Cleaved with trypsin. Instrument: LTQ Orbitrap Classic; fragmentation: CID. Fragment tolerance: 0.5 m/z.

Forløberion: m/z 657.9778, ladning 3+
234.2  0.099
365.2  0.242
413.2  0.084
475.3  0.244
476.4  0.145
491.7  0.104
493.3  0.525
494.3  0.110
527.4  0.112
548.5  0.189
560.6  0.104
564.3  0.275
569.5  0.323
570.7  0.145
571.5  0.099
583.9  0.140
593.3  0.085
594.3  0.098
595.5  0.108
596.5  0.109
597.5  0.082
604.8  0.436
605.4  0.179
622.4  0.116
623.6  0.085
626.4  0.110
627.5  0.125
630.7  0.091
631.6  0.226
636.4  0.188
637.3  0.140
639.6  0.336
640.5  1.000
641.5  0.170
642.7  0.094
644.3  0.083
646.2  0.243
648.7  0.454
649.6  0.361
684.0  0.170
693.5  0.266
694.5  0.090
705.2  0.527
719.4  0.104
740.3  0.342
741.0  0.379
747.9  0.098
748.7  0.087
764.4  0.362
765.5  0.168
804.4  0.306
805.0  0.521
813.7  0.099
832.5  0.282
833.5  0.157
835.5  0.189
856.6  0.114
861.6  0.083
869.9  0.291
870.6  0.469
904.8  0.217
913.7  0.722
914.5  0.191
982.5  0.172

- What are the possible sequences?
  M[Oxidation]NKSELISAM[Oxidation]AAEAQMSK, 99%

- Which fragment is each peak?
  b12++ = 640.5 | b17++ = 913.7 | b13++ = 705.2 | y4 = 493.3 | b11++ = 604.8 | y7 = 764.4 | b14++ = 740.3 | b10++ = 569.5 | b15++ = 804.4 | b16++ = 869.9 | b7 = 832.5 | y5 = 564.3 | y6 = 693.5 | y4-H2O = 475.3 | y3 = 365.2 | y8 = 835.5 | y9 = 982.5 | y13++ = 684.0 | y7 M+1 = 765.5 | b7 M+1 = 833.5 | y12++ = 627.5 | y10++ = 527.4 | y4 M+1 = 494.3 | b6 = 719.4 | y9++ = 491.7 | y2 = 234.2 | y6 M+1 = 694.5

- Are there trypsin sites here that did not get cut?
  After K3; 1 in total.

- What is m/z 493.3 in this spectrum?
  You are looking at y4 at m/z 493.3, which corresponds to the last 4 residues (QMSK), charge 1+.